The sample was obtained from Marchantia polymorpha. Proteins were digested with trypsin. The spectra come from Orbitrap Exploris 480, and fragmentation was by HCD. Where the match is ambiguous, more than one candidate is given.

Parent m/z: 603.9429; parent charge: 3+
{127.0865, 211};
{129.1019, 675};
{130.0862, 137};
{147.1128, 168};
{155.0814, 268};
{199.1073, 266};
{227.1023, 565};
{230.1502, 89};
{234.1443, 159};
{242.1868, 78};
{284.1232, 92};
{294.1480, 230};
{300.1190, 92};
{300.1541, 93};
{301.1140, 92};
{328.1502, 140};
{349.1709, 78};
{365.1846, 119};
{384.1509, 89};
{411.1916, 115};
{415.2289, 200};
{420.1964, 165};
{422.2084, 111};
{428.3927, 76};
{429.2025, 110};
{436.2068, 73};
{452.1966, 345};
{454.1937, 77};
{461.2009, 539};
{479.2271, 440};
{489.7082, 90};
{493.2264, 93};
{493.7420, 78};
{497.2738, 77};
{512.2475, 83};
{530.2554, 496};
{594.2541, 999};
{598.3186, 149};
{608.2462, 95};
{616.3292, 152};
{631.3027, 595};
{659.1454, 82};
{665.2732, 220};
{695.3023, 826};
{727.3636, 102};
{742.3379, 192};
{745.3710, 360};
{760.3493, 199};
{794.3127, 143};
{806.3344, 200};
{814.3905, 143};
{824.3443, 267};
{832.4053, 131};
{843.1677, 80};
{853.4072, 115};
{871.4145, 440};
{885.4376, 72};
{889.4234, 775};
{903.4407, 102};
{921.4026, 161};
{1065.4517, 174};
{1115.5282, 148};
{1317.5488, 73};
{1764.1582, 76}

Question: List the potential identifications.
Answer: KLGESTESGPETN[+0.9840]GGAM[+15.9949]K
Estimated probability: 0.99

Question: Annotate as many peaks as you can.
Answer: internal GP-CO = 127.0865, y1-H2O = 129.1019, y1-NH3 = 130.0862, y1 = 147.1128, internal GP = 155.0814, internal PE-CO = 199.1073, internal PE = 227.1023, y2-CH4SO = 230.1502, b2 = 242.1868, internal GPE = 284.1232, y2 = 294.1480, b6-NH3++ = 300.1541, internal N[+0.9840]GGA = 301.1140, internal PET = 328.1502, y3 = 365.1846, y5-CH4SO = 415.2289, y4 = 422.2084, y9-CH4SO++ = 429.2025, b9-H2O++ = 436.2068, y9-H2O++ = 452.1966, y9++ = 461.2009, y5 = 479.2271, y10++ = 489.7082, b10++ = 493.7420, b5-H2O = 497.2738, y6-CH4SO = 530.2554, y6 = 594.2541, b6-H2O = 598.3186, b6 = 616.3292, y7-CH4SO = 631.3027, y7 = 695.3023, b7-H2O = 727.3636, b7 = 745.3710, y8-CH4SO = 760.3493, y8-H2O = 806.3344, b8-H2O = 814.3905, y8 = 824.3443, b8 = 832.4053, b9-H2O = 871.4145, b9 = 889.4234, y9 = 921.4026, y11 = 1065.4517, b11 = 1115.5282

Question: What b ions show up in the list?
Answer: b2, b6, b7, b8, b9, b10 and b11.

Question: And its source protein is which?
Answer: Uncharacterized protein (AXG93_2018s1470, A0A176WCS6), residues 508 to 525; the same sequence is also encoded elsewhere (other genes: 1).

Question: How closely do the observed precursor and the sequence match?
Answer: A theoretical m/z of 603.9439 puts the error at -1.6 ppm.

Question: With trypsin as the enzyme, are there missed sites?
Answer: Uncut after K1; total 1.